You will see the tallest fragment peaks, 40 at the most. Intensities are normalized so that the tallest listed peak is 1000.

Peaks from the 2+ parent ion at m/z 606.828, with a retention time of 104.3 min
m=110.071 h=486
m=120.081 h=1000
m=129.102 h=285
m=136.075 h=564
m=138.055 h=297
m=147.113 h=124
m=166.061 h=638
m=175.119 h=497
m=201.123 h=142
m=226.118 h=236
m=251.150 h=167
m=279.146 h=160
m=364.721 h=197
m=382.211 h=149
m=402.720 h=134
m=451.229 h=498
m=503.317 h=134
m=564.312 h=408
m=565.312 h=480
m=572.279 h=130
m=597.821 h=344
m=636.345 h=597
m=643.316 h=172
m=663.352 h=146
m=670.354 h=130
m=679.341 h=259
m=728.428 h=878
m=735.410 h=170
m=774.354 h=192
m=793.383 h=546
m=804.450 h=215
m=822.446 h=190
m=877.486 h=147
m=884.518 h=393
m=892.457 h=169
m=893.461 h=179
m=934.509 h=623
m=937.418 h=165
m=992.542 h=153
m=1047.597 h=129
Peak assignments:
- y1 +R, 175.119
- y6, 663.352
- y8 +TL, 877.486
- y9 +G, 934.509
- y10 +L, 1047.597
- b1 +[Formyl]-H, 166.061
- b2 +L, 279.146
- a2, 251.150
- precursor-18^2, 597.821
- imm(H), 110.071
- imm(F), 120.081
Putative peptide: [Formyl]-HLGTLNFGGIR
Reliability: likely

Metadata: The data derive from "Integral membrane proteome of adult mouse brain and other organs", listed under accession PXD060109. Origin (species): Mus musculus. The sample: genotype: wild type; material: spleen; extract: integral membrane fraction (carbonate-extracted); time: adult. The proteins were cleaved with trypsin.